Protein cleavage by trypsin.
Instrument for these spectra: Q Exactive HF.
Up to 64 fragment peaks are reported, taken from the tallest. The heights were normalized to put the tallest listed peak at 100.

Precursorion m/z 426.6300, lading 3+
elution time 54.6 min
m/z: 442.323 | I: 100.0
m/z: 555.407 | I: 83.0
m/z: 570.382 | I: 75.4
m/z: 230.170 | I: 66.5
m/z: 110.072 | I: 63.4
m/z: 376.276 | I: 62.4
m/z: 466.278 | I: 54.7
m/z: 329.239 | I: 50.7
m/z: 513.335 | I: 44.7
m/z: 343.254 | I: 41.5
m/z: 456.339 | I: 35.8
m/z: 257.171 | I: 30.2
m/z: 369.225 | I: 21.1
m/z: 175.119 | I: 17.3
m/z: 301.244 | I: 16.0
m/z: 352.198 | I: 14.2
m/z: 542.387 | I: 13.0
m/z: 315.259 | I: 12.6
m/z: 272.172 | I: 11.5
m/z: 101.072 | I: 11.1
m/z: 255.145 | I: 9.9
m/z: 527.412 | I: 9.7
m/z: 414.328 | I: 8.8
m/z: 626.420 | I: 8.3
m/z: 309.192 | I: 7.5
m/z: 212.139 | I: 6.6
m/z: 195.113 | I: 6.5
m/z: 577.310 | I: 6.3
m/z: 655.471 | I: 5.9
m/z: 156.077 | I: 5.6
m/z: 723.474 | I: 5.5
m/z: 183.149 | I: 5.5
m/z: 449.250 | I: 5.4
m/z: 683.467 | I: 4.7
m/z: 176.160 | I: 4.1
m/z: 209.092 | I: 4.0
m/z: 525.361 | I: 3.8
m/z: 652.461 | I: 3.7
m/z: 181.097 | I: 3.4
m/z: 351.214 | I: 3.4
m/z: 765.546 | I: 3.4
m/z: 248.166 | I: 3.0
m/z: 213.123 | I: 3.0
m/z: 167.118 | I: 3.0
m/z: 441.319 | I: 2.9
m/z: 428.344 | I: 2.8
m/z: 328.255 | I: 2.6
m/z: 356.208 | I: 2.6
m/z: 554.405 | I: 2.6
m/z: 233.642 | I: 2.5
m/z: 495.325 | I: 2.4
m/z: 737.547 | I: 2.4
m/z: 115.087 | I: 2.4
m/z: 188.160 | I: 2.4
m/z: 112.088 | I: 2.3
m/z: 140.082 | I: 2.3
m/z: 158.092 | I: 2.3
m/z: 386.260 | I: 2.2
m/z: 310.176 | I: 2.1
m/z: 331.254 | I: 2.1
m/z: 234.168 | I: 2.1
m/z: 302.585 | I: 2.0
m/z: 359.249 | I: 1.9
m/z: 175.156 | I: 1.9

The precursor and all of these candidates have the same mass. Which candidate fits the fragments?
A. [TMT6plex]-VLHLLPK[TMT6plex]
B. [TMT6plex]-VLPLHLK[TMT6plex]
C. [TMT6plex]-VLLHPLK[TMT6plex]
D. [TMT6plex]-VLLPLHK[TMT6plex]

Which one? D, [TMT6plex]-VLLPLHK[TMT6plex]. Tally of matched b and y ions: 3 for A, 5 for B, 5 for C and 10 for D.

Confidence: near certain, 99%
Peak identities:
mz,ion
110.072,immonium H
230.170,cleaved tag
257.171,y2(2+)
301.244,a1
329.239,b1
359.249,y1-17
376.276,y1
414.328,a2
442.323,b2
495.325,y2-18
513.335,y2
527.412,a3
555.407,b3
626.420,y3
652.461,b4
723.474,y4
737.547,a5
765.546,b5
Apparently also in the isolation window: [TMT6plex]-LLNIQPPPR (3+, m/z 426.27): y1 175.119, y2 272.172, y3 369.225, b2 456.339, y4 466.278, b3 570.382, b4 683.467